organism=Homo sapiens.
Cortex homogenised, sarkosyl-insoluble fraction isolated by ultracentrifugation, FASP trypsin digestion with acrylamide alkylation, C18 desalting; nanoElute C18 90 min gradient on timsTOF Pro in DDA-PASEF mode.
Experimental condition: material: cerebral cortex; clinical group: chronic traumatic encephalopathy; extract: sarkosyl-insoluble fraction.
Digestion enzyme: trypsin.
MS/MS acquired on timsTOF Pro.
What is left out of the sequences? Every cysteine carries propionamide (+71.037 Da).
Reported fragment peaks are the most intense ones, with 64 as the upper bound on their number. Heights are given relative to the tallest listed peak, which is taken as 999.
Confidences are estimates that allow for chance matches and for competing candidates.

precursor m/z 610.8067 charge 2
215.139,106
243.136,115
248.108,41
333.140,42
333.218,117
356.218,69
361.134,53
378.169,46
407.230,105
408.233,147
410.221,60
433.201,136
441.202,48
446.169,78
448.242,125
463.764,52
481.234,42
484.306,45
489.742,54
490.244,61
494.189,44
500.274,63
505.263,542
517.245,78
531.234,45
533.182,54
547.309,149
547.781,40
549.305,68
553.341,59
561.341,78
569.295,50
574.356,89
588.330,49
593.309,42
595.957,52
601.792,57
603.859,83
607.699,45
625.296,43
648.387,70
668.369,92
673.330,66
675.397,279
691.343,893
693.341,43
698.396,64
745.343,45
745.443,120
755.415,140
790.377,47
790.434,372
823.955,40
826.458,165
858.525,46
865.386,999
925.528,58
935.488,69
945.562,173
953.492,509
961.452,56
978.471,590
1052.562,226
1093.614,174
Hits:
* ELICWGDSVK: 0.99
Modifications: only the fixed ones
Calculated monoisotopic mass: 1219.5907 Da
Precursor error: +6.7 ppm
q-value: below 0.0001
Protein match: Glycogen debranching enzyme (AGL, P35573)
Residues: 483-492
Observed mass: 1219.599 Da
Residues whose order the peaks leave open: E1-L2, S8-K10
What each peak is: a2 at 215.14, b2 at 243.14, int. CW-CO at 333.14, y3 at 333.22, b3 at 356.22, int. CW at 361.13, y7^2+ at 433.20, int. WGDS at 446.17, y4 at 448.24, y8-NH3^2+ at 481.23, y8^2+ at 489.74, y8^2+ isotope at 490.24, y5 at 505.26, int. CWGD at 533.18, p-H2O^2+ at 601.79, y6-H2O at 673.33, y6 at 691.34, y7 at 865.39, y8-NH3 at 961.45, y8 at 978.47